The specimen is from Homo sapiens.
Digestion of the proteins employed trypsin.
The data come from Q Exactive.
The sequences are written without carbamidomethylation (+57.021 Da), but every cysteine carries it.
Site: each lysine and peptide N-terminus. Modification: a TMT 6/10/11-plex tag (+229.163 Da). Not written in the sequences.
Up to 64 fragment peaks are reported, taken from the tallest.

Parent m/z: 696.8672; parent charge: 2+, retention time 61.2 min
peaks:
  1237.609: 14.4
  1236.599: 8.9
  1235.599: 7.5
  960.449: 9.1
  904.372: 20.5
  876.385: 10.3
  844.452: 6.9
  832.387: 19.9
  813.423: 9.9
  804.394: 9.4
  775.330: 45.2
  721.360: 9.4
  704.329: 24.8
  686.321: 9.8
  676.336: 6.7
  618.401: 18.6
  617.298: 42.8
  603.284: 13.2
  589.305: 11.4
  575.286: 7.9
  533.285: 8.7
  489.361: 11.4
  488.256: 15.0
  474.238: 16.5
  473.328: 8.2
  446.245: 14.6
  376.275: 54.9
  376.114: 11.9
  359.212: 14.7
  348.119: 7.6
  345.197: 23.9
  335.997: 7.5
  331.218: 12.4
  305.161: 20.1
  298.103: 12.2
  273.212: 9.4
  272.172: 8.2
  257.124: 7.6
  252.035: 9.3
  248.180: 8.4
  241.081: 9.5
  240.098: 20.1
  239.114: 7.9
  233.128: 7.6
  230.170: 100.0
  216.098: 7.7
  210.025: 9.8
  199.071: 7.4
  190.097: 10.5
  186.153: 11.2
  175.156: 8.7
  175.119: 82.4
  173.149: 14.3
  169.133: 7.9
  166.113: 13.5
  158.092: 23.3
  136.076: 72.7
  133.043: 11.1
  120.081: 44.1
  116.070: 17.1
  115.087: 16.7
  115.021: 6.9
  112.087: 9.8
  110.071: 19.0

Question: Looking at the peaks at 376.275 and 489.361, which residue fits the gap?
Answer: The distance between the peaks is 113.086, which fits the residue mass of leucine or isoleucine (L/I), 113.084.

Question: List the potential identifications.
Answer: DEEGN[Deamidated]EIK
ID confidence: very strong, 99%
Other candidates: none found

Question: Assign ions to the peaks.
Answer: [(376.275, "y1"), (489.361, "y2"), (618.401, "y3"), (345.197, "b1"), (474.238, "b2"), (603.284, "b3"), (775.330, "b5"), (904.372, "b6"), (446.245, "a2"), (575.286, "a3"), (230.170, "whole tag")]

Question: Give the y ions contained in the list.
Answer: y1, y2 and y3.

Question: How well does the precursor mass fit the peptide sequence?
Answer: With a calculated m/z of 696.8666, the error comes to +0.9 ppm.

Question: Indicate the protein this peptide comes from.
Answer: RNA polymerase-associated protein LEO1 (LEO1, Q8WVC0), residues 427 to 434.

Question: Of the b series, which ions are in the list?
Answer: b1, b2, b3, b5 and b6.